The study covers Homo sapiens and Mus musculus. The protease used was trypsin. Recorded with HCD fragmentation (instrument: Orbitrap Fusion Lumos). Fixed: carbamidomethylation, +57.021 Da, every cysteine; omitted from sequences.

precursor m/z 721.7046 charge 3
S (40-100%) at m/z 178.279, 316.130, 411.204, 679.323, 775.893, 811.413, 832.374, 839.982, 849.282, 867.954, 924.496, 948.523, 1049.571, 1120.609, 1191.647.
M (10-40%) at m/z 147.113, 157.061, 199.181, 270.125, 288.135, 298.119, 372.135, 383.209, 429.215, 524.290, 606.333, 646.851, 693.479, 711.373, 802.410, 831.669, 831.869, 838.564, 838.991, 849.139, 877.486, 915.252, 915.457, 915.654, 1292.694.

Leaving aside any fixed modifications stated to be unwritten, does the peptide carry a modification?
No, none to report.

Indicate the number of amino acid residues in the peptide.
20 residues long.

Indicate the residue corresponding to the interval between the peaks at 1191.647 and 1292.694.
Here the gap is 101.047, a match for threonine (T) with its residue mass of 101.048.

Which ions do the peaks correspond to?
y(1) +K 147.113
y(5) 606.333
y(8) +SAI 877.486
y(9) +A 948.523
y(10) +T 1049.571
y(11) +A 1120.609
y(12) +A 1191.647
y(13) +T 1292.694
y(13)^2 646.851
y(14)^2 +E 711.373
y(15)^2 +E 775.893
y(16)^2 +A 811.413
y(17)^2 +L 867.954
y(18)^2 +L 924.496
b(2) +EW 316.130
b(3) +L 429.215
y(16)-H2O^2 802.410
b(2)-H2O 298.119
b(3)-H2O 411.204
b(4)-H2O 524.290
a(2) 288.135

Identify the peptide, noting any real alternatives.
EWLLAEETAATASAIEAMKK, probability 99%

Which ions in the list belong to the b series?
b2 and b3.

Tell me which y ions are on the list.
y1, y5, y8, y9, y10, y11, y12, y13, y14, y15, y16, y17 and y18.

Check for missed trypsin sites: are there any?
After K19; 1 in total.